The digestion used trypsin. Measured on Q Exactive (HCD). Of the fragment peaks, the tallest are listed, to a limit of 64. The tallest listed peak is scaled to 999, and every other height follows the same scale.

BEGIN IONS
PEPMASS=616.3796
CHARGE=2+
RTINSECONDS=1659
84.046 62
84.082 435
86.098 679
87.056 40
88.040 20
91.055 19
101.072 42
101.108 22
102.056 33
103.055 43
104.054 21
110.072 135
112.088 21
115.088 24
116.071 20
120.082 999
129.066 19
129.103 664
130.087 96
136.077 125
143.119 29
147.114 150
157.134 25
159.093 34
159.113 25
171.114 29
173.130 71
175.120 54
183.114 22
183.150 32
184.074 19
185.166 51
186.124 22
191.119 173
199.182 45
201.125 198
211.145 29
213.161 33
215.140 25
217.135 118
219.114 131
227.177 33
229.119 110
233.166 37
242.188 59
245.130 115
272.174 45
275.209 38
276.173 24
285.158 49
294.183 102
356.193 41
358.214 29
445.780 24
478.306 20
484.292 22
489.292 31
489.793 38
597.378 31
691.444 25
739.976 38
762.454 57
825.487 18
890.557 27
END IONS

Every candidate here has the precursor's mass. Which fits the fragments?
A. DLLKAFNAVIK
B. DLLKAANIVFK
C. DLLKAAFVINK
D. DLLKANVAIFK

D fits best.

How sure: confident
Labelled peaks:
m/z 147.11: y1
m/z 294.18: y2
m/z 478.31: y4
m/z 762.45: y7
m/z 890.56: y8
m/z 445.78: y8^2
m/z 229.12: b2
m/z 825.49: b8
m/z 129.10: y1-H2O
m/z 130.09: y1-NH3
m/z 276.17: y2-H2O
m/z 88.04: a1
m/z 201.13: a2
m/z 143.12: int. VA-CO
m/z 171.11: int. VA
m/z 199.18: int. LL-CO
m/z 227.18: int. LL
m/z 242.19: int. LK
m/z 285.16: int. ANV
m/z 356.19: int. ANVA
m/z 84.08: Imm-K-NH3
m/z 86.10: Imm-L/I
m/z 87.06: Imm-N
m/z 101.11: Imm-K
m/z 120.08: Imm-F